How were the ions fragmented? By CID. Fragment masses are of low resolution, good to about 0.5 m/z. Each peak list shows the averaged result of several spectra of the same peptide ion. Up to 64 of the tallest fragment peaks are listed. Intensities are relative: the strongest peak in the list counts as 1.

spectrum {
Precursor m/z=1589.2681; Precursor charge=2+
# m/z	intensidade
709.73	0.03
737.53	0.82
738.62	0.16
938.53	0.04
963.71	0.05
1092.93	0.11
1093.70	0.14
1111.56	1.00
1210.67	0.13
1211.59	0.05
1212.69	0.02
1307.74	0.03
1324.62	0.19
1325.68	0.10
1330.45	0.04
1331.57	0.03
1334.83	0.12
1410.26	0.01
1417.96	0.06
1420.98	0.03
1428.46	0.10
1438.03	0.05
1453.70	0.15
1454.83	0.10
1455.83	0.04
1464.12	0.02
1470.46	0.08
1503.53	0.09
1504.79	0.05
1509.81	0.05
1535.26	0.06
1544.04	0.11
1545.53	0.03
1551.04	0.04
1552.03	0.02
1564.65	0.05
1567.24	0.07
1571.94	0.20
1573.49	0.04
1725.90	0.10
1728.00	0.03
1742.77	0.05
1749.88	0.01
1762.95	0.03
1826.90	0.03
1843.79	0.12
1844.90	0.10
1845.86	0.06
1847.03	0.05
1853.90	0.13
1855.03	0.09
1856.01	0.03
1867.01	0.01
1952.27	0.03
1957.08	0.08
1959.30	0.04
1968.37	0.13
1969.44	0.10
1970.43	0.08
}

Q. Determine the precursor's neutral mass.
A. The expression (m/z − 1.00728) × 2 evaluates to 3176.522 Da.

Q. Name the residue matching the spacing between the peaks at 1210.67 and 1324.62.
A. The match is asparagine (N): gap 113.95, residue mass 114.04.

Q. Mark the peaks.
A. y9 = 1111.56; y10 +V = 1210.67; y11 +N = 1324.62; y12 +E = 1453.70; y14 +C[+57.0215]E = 1742.77; y15 +T = 1843.79; y16 +I = 1957.08; b1 +[+304.2054]-K[+304.2054] = 737.53; b3 +PE = 963.71; b6 +EEI = 1334.83; b10 = 1853.90; y11-NH3 = 1307.74; y13-H2O = 1564.65; y15-NH3 = 1826.90; b7-H2O = 1417.96; b1 isotope = 738.62; y10 isotope = 1211.59; y11 isotope = 1325.68; y12 isotope = 1454.83; y15 isotope = 1844.90; b10 isotope = 1855.03

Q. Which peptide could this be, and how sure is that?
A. [+304.2054]-K[+304.2054]PEEEITC[+57.0215]EENVPFTC[+57.0215]SQTDR
Assignment confidence: very high, 99%